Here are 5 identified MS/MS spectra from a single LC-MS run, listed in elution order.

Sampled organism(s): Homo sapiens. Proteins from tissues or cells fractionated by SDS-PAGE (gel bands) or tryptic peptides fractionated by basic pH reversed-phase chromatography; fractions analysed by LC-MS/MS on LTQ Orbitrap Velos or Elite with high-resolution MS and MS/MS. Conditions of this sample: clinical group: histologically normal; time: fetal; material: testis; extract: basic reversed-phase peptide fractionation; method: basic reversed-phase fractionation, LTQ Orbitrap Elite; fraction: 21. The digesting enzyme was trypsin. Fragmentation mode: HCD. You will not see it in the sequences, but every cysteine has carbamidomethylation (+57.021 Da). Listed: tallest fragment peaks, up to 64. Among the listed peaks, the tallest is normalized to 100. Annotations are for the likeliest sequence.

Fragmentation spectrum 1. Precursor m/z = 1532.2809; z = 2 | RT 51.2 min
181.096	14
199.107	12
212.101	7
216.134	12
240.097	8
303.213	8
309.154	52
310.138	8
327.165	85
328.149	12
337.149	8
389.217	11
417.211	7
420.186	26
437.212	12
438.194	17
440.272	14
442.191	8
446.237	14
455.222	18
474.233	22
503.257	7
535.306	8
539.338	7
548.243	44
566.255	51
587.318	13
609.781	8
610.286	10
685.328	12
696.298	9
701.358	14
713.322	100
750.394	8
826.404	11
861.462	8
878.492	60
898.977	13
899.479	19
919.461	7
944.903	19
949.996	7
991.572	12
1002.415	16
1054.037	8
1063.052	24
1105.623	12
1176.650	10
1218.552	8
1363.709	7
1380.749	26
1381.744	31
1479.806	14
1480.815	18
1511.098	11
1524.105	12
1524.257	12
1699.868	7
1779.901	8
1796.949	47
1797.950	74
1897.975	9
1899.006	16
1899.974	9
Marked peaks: 303.21 y2 | 440.27 y3 | 539.34 y4 | 878.49 y7 | 991.57 y8 | 1105.62 y9 | 1176.65 y10 | 1380.75 y12 | 1479.81 y13 | 1796.95 y16 | 898.98 y16^2 | 240.10 b2 | 337.15 b3 | 438.19 b4 | 566.26 b5 | 713.32 b6 | 826.40 b7 | 861.46 y7-NH3 | 1363.71 y12-NH3 | 1054.04 y19-NH3^2 | 420.19 b4-H2O | 548.24 b5-H2O | 696.30 b6-NH3 | 212.10 a2 | 309.15 a3 | 685.33 a6 | 181.10 PT-H2O internal | 199.11 PT internal | 310.14 PET-H2O internal | 327.17 QPT internal | 328.15 PET internal | 389.22 QFI internal | 417.21 PGYV internal | 442.19 NPET internal | 446.24 FANL internal | 455.22 QPTQ internal | 474.23 PTQF internal | 503.26 QFIN internal | 587.32 PTQFI internal | 701.36 PTQFIN internal | 899.48 y16^2 iso1 | 1381.74 y12 iso1 | 1480.82 y13 iso1 | 1797.95 y16 iso1
Candidates, best first: {"[Gln->pyro-Glu]-QQPTQFINPETPGYVGFANLPNQVHRK": "very strong"}
Modifications: cyclisation to pyroglutamate on the N-terminus
Theoretical neutral mass: 3062.5363 Da
From protein: Septin-2 (SEPTIN2, Q15019)
Neutral mass: 3062.547 Da
Stretches of unproven order: Q1-Q2, N8-T11, P12-Y14, G16-F17, P21-Q23, R26-K27

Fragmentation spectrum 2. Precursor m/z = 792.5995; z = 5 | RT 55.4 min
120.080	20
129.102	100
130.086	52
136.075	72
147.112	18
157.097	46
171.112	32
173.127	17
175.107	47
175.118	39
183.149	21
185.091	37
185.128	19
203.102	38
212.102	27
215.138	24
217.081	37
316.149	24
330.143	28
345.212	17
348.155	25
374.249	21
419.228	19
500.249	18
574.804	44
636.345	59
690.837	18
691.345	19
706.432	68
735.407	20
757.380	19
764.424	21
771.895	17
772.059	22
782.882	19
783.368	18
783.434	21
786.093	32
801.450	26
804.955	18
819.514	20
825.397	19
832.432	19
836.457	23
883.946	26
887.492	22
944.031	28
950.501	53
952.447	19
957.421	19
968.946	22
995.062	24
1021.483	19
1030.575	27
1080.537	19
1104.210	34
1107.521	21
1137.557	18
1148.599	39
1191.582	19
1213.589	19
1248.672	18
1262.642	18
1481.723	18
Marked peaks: 175.12 y1 | 374.25 y3 | 636.35 y5 | 735.41 y6 | 836.46 y7 | 950.50 y8 | 1148.60 y10 | 574.80 y10^2 | 1262.64 y11 | 1080.54 y29^3 | 1104.21 y30^3 | 1191.58 y32^3 | 203.10 b2 | 185.09 b2-H2O | 782.88 b14-H2O^2 | 783.37 b14-NH3^2 | 175.11 a2 | 330.14 PSY-H2O internal | 348.16 PSY internal | 419.23 VAFT internal | 120.08 Imm-F | 136.08 Imm-Y
Candidates, best first: {"TTPSYVAFTDTERLIGDAAKNQVAM[Oxidation]NPTNTVFDAKR": "strong"}
Modifications: oxidation on M25
Theoretical neutral mass: 3957.9531 Da
From protein: Heat shock cognate 71 kDa protein (HSPA8, P11142)
Neutral mass: 3957.961 Da
Stretches of unproven order: P3-S4, Y5-V6, F8-M25, P27-T28, F32-D33, A34-K35

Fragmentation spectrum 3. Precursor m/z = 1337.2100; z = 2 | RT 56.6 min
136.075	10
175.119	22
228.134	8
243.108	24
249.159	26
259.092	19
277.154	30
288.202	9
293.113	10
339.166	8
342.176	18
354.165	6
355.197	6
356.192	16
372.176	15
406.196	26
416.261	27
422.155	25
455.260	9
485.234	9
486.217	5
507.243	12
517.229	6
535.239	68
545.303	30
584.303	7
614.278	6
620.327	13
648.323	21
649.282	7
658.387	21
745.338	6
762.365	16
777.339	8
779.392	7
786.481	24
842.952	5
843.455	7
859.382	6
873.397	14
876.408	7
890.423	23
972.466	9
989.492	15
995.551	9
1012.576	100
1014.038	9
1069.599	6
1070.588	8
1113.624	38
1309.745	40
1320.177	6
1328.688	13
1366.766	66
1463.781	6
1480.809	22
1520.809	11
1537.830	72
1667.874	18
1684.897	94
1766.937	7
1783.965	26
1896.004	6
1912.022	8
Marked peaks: 175.12 y1 | 288.20 y2 | 416.26 y3 | 545.30 y4 | 658.39 y5 | 786.48 y6 | 1012.58 y8 | 1113.62 y9 | 1309.75 y11 | 1366.77 y12 | 1480.81 y13 | 1537.83 y14 | 1684.90 y15 | 842.95 y15^2 | 1783.97 y16 | 1912.02 y17 | 277.15 b2 | 406.20 b3 | 535.24 b4 | 648.32 b5 | 762.37 b6 | 890.42 b7 | 989.49 b8 | 995.55 y8-NH3 | 1463.78 y13-NH3 | 1520.81 y14-NH3 | 1667.87 y15-NH3 | 1766.94 y16-NH3 | 517.23 b4-H2O | 745.34 b6-NH3 | 873.40 b7-NH3 | 972.47 b8-NH3 | 249.16 a2 | 507.24 a4 | 620.33 a5 | 1328.69 p-NH3^2 | 228.13 IN internal | 243.11 NQ internal | 259.09 EE internal | 293.11 YE internal | 342.18 NQV internal | 354.17 EEI-H2O internal | 355.20 PEK internal | 356.19 INQ internal | 372.18 EEI internal | 422.16 YEE internal | 455.26 INQV internal | 485.23 EINQ internal | 486.22 EEIN internal | 136.08 Imm-Y | 843.46 y15^2 iso1
Candidates, best first: {"LYEEINQVFGNGPVTPEKIEQLR": "very strong"}
Modifications: none
Theoretical neutral mass: 2672.3810 Da
From protein: Cytochrome P450 20A1 (CYP20A1, Q6UW02)
Neutral mass: 2672.405 Da
Stretches of unproven order: L1-Y2, P13-V14, P16-E17

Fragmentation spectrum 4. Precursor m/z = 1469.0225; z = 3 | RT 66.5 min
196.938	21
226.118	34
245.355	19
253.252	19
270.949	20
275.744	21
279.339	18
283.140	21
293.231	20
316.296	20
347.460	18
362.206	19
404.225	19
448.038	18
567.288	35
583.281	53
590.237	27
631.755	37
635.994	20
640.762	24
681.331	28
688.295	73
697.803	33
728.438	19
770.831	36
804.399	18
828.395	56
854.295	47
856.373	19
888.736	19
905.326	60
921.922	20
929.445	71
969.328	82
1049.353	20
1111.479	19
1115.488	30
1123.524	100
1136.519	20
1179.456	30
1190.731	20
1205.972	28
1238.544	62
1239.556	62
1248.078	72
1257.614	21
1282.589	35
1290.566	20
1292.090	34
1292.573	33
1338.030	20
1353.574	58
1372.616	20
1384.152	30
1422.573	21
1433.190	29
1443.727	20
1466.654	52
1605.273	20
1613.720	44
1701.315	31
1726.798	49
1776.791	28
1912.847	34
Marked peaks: 404.23 y3 | 567.29 y4 | 681.33 y5 | 828.40 y6 | 929.45 y7 | 1123.52 y9 | 1238.54 y10 | 1353.57 y11 | 1466.65 y12 | 1613.72 y13 | 1726.80 y14 | 1912.85 y16 | 1248.08 y22^2 | 1433.19 y26^2 | 854.30 b7 | 969.33 b8 | 1179.46 b10 | 590.24 b10^2 | 640.76 b11^2 | 770.83 b13^2 | 1239.56 y22-NH3^2 | 1282.59 y23-H2O^2 | 1605.27 y29-NH3^2 | 905.33 b8-CH4SO | 1049.35 b9-NH3 | 631.76 b11-H2O^2 | 688.30 b12-H2O^2 | 226.12 PQ internal | 283.14 PQG internal | 362.21 TLF internal | 583.28 PQGTAQ internal
Candidates, best first: {"SSECM[Oxidation]KDDPITLFVALSPQGTAQGELFLDDGHTFNYQTR": "strong"}
Modifications: oxidation on M5
Theoretical neutral mass: 4404.0315 Da
From protein: Neutral alpha-glucosidase AB (GANAB, Q14697)
Neutral mass: 4404.046 Da
Stretches of unproven order: S1-D7, P9-I10, L12-F13, V14-S17, P18-Q23, G24-E25, G31-H32, Q37-R39

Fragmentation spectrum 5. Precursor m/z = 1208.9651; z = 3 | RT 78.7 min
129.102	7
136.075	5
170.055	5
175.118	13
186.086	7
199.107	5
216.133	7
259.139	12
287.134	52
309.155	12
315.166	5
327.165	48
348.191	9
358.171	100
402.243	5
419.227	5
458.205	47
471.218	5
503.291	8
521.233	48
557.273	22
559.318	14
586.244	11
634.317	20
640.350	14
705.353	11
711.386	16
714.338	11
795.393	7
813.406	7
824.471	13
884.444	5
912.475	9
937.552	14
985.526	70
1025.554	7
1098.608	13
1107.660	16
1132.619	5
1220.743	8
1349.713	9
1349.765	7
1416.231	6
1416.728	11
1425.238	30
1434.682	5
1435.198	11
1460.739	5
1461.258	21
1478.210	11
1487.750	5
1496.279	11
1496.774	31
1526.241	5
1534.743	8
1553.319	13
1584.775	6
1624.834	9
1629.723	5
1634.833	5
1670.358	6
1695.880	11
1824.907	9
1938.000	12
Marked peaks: 175.12 y1 | 402.24 y3 | 503.29 y4 | 640.35 y5 | 711.39 y6 | 824.47 y7 | 937.55 y8 | 1107.66 y10 | 1220.74 y11 | 1624.83 y14 | 1695.88 y15 | 1824.91 y16 | 1938.00 y17 | 1132.62 y20^2 | 1425.24 y27^2 | 1496.28 y29^2 | 287.13 b3 | 358.17 b4 | 521.23 b5 | 634.32 b6 | 705.35 b7 | 1416.23 y27-H2O^2 | 1416.73 y27-NH3^2 | 1487.75 y29-NH3^2 | 170.06 b2-H2O | 259.14 a3 | 315.17 ADK internal | 327.17 AAPS internal | 348.19 AYI internal | 419.23 AYIA internal | 471.22 PSGSAA internal | 136.08 Imm-Y | 1496.77 y29^2 iso1
Candidates, best first: {"[Carbamyl]-SGVAYIAAPSGSAADKVVIEACDELGIILAHTNLR": "very strong"}
Modifications: carbamylation on the N-terminus
Theoretical neutral mass: 3623.8617 Da
From protein: Bifunctional purine biosynthesis protein ATIC (ATIC, P31939)
Neutral mass: 3623.873 Da
Stretches of unproven order: S1-V3, P9-D15, K16-V18, C22-E24, G26-I27, N33-L34